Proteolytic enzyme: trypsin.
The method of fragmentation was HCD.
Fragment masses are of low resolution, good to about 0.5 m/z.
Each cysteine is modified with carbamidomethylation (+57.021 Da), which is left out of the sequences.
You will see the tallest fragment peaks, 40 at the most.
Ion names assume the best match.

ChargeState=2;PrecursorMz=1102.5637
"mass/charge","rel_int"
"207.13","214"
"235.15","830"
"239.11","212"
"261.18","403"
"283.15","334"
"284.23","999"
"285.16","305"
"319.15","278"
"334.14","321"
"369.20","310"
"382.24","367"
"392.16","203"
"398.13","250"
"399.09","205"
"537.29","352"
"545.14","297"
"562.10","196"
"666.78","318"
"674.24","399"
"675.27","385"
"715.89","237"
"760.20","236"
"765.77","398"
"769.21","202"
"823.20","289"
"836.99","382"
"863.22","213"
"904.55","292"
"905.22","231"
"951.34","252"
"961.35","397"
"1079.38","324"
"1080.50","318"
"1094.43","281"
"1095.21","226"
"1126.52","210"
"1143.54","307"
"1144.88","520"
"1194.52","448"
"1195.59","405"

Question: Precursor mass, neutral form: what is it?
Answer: 2203.113 Da = 2 × (m/z − 1.00728).

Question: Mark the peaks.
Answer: 319.15 = y3+ +SGR; 537.29 = y5+ +AF; 674.24 = y6+ +H; 1079.38 = y9+ +ELY; 1194.52 = y10+ +D; 666.78 = y11++ +H; 715.89 = y12++ +V; 823.20 = y14++ +DV; 904.55 = y15++ +Y; 961.35 = y16++ +I; 284.23 = b3+ +IGL; 369.20 = a4+; 765.77 = y13++ or b13++; 1094.43 = prec-NH3++; 1195.59 = y10+ isotope

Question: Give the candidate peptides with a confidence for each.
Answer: IGLIYDVVHDELYHAFSGR
Probability correct: 0.99

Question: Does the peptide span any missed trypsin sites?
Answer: No missed cleavages.

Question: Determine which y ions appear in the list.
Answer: y3, y5, y6, y9, y10, y11, y12, y14, y15 and y16.